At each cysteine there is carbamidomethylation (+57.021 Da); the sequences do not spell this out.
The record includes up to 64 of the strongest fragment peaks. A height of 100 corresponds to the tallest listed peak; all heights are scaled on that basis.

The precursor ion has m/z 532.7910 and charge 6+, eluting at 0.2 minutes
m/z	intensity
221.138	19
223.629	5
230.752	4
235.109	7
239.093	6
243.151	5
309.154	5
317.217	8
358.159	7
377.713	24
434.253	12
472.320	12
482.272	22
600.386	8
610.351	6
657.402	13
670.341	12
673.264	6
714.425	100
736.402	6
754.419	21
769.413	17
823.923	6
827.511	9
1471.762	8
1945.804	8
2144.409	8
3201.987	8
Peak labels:
482.272  y4
754.419  y7
377.713  y7++
434.253  y8++
235.109  b2
736.402  y7-H2O
Shortlist:
- SFGQLLSPKAWIDQMKAYFLISGKPHTK (low, 60%)
- none of these (low, 40%)
Precursor neutral mass: 3190.702 Da

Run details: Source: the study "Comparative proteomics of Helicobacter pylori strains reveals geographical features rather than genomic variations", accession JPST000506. The enzyme used for digestion was trypsin.